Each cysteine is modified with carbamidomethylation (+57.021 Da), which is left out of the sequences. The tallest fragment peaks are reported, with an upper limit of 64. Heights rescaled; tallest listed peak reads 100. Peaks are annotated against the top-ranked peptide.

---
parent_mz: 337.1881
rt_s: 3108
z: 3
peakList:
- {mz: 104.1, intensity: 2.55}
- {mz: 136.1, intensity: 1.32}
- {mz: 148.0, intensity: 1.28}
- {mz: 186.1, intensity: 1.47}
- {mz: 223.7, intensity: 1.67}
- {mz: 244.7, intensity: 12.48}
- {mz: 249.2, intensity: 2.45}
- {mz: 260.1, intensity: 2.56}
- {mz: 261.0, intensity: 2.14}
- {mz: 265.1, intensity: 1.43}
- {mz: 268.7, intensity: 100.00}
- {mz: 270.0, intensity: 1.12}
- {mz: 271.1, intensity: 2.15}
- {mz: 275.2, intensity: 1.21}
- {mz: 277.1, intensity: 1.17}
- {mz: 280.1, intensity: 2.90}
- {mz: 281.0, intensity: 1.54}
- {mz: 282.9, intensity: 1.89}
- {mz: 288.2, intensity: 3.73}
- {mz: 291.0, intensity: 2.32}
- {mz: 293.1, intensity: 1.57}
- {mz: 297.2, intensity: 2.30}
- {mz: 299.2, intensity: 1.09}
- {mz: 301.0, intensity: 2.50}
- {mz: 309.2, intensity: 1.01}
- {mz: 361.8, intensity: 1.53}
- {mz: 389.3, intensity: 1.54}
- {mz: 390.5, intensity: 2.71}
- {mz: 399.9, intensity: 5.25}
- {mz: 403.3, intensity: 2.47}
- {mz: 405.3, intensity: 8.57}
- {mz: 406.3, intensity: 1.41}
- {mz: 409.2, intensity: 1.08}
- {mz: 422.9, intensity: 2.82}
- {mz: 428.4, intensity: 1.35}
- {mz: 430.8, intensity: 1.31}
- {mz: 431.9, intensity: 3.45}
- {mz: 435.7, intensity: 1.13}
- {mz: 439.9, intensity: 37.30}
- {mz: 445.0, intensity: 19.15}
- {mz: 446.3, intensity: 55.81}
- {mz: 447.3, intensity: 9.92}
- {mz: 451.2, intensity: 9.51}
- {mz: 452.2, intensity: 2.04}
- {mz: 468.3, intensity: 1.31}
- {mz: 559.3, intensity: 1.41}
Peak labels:
m/z 446.3: y4+
m/z 280.1: y5++
m/z 439.9: y7++
m/z 288.2: b2+
m/z 451.2: b3+
m/z 431.9: b7++
m/z 244.7: b6-H2O+++
m/z 260.1: a2+
m/z 447.3: y4+ 13C
m/z 452.2: b3+ 13C
Proposed sequence: MRYIGKLE (0.99)
Calculated monoisotopic mass: 1008.5426 Da
Share of listed intensity explained: 43%
Bonds covered: 5 of 7
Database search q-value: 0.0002
Organism: Schizosaccharomyces pombe
Measured neutral mass: 1008.542 Da
Order not shown by the fragments: G5-L7

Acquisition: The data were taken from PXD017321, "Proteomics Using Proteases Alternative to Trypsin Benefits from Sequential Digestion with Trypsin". The sample was prepared from Schizosaccharomyces pombe OY26. The sample: strain: oy26; material: whole cell lysate; extract: in-gel digest with GluC. Digestion: Glu-C. Spectra were recorded on LTQ Orbitrap Elite using CID fragmentation. Fragment m/z values are accurate only to about 0.5.